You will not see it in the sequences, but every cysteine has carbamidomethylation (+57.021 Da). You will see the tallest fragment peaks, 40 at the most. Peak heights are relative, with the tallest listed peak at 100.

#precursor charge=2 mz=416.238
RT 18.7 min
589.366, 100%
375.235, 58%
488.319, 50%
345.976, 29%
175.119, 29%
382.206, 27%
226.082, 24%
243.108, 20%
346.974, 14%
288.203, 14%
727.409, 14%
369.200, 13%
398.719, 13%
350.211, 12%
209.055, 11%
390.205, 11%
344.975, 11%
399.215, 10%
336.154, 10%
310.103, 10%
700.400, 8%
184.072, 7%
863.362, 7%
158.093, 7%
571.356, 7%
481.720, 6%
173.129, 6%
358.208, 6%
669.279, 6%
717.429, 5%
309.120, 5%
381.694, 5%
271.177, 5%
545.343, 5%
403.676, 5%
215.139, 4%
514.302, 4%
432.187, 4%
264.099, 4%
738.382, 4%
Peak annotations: y1 (175.119); y2 (288.203); y3 (375.235); y4 (488.319); y5 (589.366); y6 (717.429); b2 (243.108); y1-NH3 (158.093); y2-NH3 (271.177); y3-NH3 (358.208); y5-H2O (571.356); y6-NH3 (700.400); y6-H2O^2+ (350.211); b2-NH3 (226.082); internal TL (215.139)
Interpretation: NQTLSLR 50%; NQTISLR 50%
The I/L forms fit the peaks equally well.

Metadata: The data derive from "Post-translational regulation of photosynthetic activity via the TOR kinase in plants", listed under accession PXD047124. The sample material stems from Nicotiana benthamiana. The sample: material: leaf; treatment: biotin labelling; time: 2 h; extract: streptavidin enrichment of biotinylated proteins. The protein sample was treated with trypsin for digestion. Acquired on Q Exactive with HCD.